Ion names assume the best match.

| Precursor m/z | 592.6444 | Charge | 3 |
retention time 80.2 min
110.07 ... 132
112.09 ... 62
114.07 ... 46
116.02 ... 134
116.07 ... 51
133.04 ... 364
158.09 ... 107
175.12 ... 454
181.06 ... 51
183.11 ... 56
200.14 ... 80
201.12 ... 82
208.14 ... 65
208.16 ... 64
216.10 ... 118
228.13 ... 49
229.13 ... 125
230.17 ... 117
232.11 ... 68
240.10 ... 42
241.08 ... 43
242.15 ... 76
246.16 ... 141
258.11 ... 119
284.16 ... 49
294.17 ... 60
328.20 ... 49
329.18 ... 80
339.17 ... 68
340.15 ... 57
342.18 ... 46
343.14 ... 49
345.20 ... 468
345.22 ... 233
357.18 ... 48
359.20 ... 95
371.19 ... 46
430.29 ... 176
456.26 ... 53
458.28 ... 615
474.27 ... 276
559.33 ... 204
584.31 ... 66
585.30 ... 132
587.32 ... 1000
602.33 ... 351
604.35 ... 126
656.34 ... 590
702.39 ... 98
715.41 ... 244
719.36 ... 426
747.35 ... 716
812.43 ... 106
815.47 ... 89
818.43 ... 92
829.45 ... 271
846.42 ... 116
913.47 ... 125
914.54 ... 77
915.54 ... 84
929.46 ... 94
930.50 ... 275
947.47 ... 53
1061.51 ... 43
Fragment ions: 175.12 y1+ +R; 246.16 y2+ +A; 345.22 y3+ +V; 474.27 y4+ +E; 602.33 y5+ +Q; 715.41 y6+ +L; 829.45 y7+ +N; 930.50 y8+ +T; 345.20 b1+ +(+229.16)-D; 458.28 b2+ +L; 587.32 b3+ +E; 747.35 b4+ +C(+57.02); 846.42 b5+ +V; 947.47 b6+ +T; 1061.51 b7+ +N; 158.09 y1-NH3+; 229.13 y2-NH3+; 328.20 y3-NH3+; 456.26 y4-H2O+; 584.31 y5-H2O+; 585.30 y5-NH3+; 812.43 y7-NH3+; 913.47 y8-NH3+; 929.46 b6-H2O+; 430.29 a2+; 559.33 a3+; 719.36 a4+; 818.43 a5+; 183.11 internal-VT-H2O; 200.14 internal-NL-CO; 201.12 internal-VT; 216.10 internal-TN; 228.13 internal-NL; 240.10 internal-QE-H2O; 242.15 internal-LQ; 258.11 internal-QE; 329.18 internal-TNL; 339.17 internal-QEV-H2O; 357.18 internal-QEV; 371.19 internal-LQE; 112.09 imm. R-NH3; 133.04 imm. C(cam); 230.17 intact tag
Top candidate: (+229.16)-DLEC(+57.02)VTNLQEVAR (prob. 0.99)
Modified residues: a TMT 6/10/11-plex tag on the N-terminus and carbamidomethylation on C4
Formula: C71[13C]4H127N20[15N]O26S
Theoretical neutral mass: 1774.9086 Da
Precursor mass error: +1.5 ppm
Cleavages seen: 12 of 12
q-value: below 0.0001
Protein: Lysosomal protective protein (CTSA, P10619)
Taxon: Homo sapiens
Stretches of unproven order: none

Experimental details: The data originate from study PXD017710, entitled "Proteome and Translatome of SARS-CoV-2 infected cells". Source species: Homo sapiens. The sample: run type: fraction series; material: cells; fraction: 2. The peptides result from digestion with trypsin. Spectra were recorded on Q Exactive HF using HCD fragmentation.